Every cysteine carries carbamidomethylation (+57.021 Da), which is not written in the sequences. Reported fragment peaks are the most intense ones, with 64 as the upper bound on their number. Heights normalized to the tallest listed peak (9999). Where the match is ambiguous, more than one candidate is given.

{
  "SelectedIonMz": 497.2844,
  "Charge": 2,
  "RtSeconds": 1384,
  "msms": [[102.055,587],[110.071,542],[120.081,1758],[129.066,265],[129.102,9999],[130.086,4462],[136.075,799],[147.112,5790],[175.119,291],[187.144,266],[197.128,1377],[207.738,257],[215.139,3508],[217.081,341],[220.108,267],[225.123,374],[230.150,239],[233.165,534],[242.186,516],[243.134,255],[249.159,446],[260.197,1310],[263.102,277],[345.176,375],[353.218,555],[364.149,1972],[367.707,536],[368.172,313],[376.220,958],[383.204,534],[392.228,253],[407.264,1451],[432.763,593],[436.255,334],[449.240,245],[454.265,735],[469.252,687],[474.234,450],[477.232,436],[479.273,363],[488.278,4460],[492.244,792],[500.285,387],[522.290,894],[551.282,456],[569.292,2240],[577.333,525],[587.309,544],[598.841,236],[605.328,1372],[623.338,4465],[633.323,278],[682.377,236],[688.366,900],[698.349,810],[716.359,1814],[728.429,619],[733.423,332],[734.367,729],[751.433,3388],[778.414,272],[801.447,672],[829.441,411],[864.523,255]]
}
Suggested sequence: ELKTDFIK
Match confidence: confident, 99%
Mods: none | Calculated mass: 992.5542 Da | Error: -0.0 ppm | Matched intensity: 80% | Protein: Chloride intracellular channel protein 2 (CLIC2, O15247) | Residues: 78-85 | Observed mass: 992.554 Da
Marked peaks: 102.055 a1; 120.081 F immonium; 129.102 y1-H2O; 130.086 y1-NH3; 147.112 y1; 215.139 a2; 217.081 internal TD; 225.123 b2-H2O; 230.150 internal KT; 242.186 y2-H2O; 243.134 b2; 260.197 y2; 263.102 internal DF; 345.176 internal KTD; 353.218 b3-H2O; 364.149 internal TDF; 367.707 y6-NH3++; 376.220 y6++; 407.264 y3; 432.763 y7++; 454.265 b4-H2O; 477.232 internal TDFI; 488.278 precursor-H2O++; 492.244 internal KTDF; 522.290 y4; 569.292 b5-H2O; 605.328 y5-H2O; 623.338 y5; 716.359 b6-H2O; 733.423 y6-H2O; 734.367 b6; 751.433 y6; 829.441 b7-H2O; 864.523 y7

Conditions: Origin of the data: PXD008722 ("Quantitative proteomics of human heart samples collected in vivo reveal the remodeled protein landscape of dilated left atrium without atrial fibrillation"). Sample: Homo sapiens. Conditions of this sample: material: right atrium biopsy; clinical group: mitral valve regurgitation; fraction: 8. Proteolytic enzyme: trypsin. Instrument used: Q Exactive. Fragmentation used: HCD.